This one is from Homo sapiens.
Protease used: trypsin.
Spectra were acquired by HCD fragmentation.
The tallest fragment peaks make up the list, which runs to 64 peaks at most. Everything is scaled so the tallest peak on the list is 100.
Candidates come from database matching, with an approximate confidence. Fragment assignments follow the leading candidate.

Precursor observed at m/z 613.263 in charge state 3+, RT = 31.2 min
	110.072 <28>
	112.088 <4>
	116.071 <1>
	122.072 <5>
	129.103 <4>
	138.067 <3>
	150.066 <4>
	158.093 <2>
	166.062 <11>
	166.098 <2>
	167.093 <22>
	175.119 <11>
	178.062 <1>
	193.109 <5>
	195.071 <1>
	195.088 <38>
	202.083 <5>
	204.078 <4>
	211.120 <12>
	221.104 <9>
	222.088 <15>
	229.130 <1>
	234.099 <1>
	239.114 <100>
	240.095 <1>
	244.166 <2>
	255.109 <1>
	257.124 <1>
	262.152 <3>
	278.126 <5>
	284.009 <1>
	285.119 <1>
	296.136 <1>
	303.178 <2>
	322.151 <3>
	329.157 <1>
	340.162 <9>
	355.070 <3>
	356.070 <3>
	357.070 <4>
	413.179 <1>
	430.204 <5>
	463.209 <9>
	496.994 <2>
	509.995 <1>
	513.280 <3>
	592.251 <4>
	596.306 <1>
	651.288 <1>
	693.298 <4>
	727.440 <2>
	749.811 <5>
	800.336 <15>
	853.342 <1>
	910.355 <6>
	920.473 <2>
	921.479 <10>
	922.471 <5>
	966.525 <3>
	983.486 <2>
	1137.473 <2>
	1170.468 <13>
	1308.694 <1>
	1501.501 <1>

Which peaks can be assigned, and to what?
imm. H 110.072 | imm. R-NH3 112.088 | y1-NH3 158.093 | y1 175.119 | a2 211.120 | b2-H2O 221.104 | y2-NH3 229.130 | b2 239.114 | int. HTG-H2O 278.126 | int. HTG 296.136 | y3 303.178 | b3-H2O 322.151 | int. GDR 329.157 | b3 340.162 | int. TGDR 430.204 | y4 463.209 | y5 592.251 | b6-NH3 651.288 | y6 693.298 | y13²⁺ 749.811 | y14²⁺ 800.336 | y8 910.355 | y10 1170.468

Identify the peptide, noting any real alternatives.
THTGDRPYGC[Carbamidomethyl]TEC[Carbamidomethyl]GAR
Confidence in the match: 99%
Other contenders: none

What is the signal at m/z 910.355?
The annotation at m/z 910.355 is y8, which stands for the last 8 residues (GCTECGAR), charge 1+.

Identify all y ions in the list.
y1, y3, y4, y5, y6, y8, y10, y13 and y14.